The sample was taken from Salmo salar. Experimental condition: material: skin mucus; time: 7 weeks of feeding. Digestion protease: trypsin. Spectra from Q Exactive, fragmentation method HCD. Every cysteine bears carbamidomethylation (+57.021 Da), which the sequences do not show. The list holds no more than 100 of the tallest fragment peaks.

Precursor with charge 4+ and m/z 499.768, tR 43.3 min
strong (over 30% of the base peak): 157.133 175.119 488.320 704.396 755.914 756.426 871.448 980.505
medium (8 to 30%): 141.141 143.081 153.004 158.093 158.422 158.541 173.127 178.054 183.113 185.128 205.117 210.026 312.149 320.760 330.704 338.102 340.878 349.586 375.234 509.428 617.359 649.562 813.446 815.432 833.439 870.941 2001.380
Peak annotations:
175.119 → y(1)
375.234 → y(3)
488.320 → y(4)
617.359 → y(5)
704.396 → y(6)
833.439 → y(7)
980.505 → y(8)
755.914 → y(12)^2
813.446 → y(13)^2
870.941 → y(14)^2
185.128 → b(2)
158.093 → y(1)-17
815.432 → y(7)-18
871.448 → b(8)-17
157.133 → a(2)
143.081 → int AA
Likeliest peptide: LAADDFRVKFESELSIR
Match probability: 0.99
Modifications: none
Elemental formula: C89H142N24O28
Share of listed intensity explained: 65%
Precursor neutral mass: 1995.043 Da
Order not shown by the fragments: L1-A2, F6-K9, S15-I16